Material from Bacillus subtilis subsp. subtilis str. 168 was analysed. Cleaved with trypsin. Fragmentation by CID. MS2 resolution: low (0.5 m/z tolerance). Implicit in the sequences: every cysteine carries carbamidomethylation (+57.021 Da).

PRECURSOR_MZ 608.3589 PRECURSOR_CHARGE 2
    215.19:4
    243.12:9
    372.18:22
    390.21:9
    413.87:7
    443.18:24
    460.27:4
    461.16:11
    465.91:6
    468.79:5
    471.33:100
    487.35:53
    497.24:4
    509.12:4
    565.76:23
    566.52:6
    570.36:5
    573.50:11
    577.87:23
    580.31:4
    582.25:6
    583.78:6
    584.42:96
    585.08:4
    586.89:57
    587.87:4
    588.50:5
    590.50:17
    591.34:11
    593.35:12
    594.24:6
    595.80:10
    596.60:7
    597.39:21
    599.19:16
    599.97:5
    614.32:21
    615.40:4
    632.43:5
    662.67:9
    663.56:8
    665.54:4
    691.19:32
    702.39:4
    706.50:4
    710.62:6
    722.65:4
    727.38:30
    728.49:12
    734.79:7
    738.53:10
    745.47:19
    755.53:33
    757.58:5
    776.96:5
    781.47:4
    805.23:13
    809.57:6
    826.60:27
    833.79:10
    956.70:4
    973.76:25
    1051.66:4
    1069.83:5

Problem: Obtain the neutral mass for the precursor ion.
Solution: Neutral mass: 1214.703 Da; formula: (m/z − 1.00728) × 2.

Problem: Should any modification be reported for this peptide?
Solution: Yes, the peptide carries carbamylation on K5.

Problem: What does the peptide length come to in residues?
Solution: The peptide is 10 residues long.

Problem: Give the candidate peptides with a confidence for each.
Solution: {"ELFAK[Carbamyl]LPNLK": 0.90}

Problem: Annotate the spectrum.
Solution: 215.19 (a2), 243.12 (b2), 372.18 (b3-H2O), 390.21 (b3), 413.87 (y7 2+), 443.18 (b4-H2O), 461.16 (b4), 471.33 (y4), 487.35 (y8 2+), 584.42 (y5), 614.32 (b5-H2O), 632.43 (b5), 727.38 (b6-H2O), 738.53 (y6-NH3), 745.47 (b6), 755.53 (y6), 809.57 (y7-NH3), 826.60 (y7), 973.76 (y8), 1051.66 (b9-H2O)

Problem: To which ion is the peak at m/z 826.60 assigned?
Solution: Peak at m/z 826.60, assigned y7: the last 7 residues (AKLPNLK), charge 1+.

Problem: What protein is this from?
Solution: 2-oxoglutarate dehydrogenase E1 component (odhA, P23129), residues 868 to 877.